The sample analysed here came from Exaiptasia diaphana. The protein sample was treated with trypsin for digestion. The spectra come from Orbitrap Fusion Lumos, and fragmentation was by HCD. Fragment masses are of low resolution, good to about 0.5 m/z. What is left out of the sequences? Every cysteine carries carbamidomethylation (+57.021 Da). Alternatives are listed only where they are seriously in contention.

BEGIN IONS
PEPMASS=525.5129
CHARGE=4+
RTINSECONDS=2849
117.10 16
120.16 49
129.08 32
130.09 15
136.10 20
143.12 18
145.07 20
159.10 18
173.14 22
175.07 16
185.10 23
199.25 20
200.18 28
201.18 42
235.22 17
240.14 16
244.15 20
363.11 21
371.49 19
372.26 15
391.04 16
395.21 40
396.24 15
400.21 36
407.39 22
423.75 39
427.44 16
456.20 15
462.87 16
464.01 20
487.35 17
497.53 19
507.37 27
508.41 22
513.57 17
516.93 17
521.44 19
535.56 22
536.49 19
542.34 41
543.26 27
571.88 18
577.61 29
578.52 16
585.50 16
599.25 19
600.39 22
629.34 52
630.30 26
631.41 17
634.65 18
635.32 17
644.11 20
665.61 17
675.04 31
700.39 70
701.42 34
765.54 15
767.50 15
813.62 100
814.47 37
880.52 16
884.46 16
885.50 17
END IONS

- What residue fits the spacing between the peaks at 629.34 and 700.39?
  The distance between the peaks is 71.05, which fits the residue mass of alanine (A), 71.04.

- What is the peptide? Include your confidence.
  {"SGTVEPHELHQALASFGYR": "99%"}

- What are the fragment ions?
  a2 117.10
Imm-F 120.16
Imm-Y 136.10
b2 145.07
y1 175.07
y3 395.21
y3+i 396.24
y7²⁺ 407.39
b5-H2O 456.20
y4 542.34
y5 629.34
y5+i 630.30
b12²⁺ 644.11
y6 700.39
y6+i 701.42
y14²⁺ 813.62
y8 884.46

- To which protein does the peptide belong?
  EF-hand domain-containing protein (A0A913WP32), residues 106 to 124.

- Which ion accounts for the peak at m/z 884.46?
  The peak at m/z 884.46 is the ion y8, which here means the last 8 residues (ALASFGYR), charge 1+.